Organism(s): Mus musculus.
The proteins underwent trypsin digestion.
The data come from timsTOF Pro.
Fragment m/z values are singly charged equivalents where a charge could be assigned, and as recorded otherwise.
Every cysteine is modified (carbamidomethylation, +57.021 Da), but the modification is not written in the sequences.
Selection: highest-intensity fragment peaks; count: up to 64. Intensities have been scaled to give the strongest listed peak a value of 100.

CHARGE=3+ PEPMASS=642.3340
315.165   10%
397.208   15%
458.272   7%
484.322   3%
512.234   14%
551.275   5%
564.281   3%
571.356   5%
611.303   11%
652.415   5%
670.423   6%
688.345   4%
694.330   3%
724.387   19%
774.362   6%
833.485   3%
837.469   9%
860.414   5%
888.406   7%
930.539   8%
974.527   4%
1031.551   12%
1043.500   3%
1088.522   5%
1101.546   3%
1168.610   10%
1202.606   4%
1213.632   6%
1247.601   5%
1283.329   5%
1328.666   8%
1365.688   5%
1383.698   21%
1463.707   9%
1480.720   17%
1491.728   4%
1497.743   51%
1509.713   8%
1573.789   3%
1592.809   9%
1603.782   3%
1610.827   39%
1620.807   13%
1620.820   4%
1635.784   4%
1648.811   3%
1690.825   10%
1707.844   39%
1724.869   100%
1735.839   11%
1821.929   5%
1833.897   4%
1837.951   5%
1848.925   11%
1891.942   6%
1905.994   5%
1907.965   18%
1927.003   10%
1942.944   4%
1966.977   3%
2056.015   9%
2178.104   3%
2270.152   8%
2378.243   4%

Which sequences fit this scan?
SLNLNTNHGHILVDYSK (near certain)

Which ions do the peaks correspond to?
315.165: b3, 397.208: y3, 512.234: y4, 611.303: y5, 724.387: y6, 837.469: y7, 974.527: y8, 1031.551: y9, 1088.522: b10, 1168.610: y10, 1365.688: y12-H2O, 1383.698: y12, 1480.720: y13-NH3, 1497.743: y13, 1592.809: y14-H2O, 1610.827: y14, 1707.844: y15-NH3, 1724.869: y15, 1837.951: y16